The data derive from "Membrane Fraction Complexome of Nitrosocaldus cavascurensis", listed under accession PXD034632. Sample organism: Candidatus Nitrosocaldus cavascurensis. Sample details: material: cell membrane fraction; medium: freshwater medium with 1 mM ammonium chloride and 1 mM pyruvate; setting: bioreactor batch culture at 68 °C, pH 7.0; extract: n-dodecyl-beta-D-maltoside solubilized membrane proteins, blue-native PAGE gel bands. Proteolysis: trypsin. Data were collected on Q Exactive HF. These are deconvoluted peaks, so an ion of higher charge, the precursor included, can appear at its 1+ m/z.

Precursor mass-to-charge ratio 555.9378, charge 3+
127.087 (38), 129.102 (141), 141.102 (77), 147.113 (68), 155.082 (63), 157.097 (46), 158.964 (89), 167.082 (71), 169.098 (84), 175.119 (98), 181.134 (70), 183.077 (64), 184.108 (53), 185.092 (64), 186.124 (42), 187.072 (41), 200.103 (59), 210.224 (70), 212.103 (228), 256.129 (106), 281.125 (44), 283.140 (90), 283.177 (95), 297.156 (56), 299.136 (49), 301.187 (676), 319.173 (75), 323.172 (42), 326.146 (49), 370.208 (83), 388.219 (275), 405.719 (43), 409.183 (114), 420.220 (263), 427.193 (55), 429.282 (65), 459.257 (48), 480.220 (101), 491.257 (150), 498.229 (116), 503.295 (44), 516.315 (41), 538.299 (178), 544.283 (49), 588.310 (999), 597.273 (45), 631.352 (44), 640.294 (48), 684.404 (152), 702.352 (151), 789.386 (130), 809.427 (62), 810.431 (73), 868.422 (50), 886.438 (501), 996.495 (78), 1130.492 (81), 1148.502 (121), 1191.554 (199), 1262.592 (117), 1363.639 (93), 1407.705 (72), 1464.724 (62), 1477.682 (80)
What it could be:
1. (+26.02)-ANNTAPNAPSNPATGSR: 85%
2. none of these: 15%
PTMs: an acetaldehyde adduct on the N-terminus
Cleavages seen: 12 of 16
Protein match: Putative Surface associated S-layer protein (NCAV_0187, A0A2K5AP30)
Position in protein: 296-312
Precursor neutral mass: 1664.792 Da
Stretches of unproven order: A1-N2, P6-A8, G15-S16
Peaks accounted for: 141.10 [AP-CO internal]; 157.10 [PS-CO internal]; 167.08 [PS-H2O internal]; 169.10 [AP internal]; 175.12 [y1]; 184.11 [a2]; 185.09 [PS internal]; 212.10 [b2]; 256.13 [APS internal]; 281.13 [PSN-H2O internal]; 283.14 [APN internal]; 299.14 [PSN internal]; 319.17 [y3]; 326.15 [b3]; 409.18 [b4-H2O]; 420.22 [y4]; 427.19 [b4]; 480.22 [b5-H2O]; 491.26 [y5]; 498.23 [b5]; 588.31 [y6]; 702.35 [y7]; 789.39 [y8]; 868.42 [y9-H2O]; 886.44 [y9]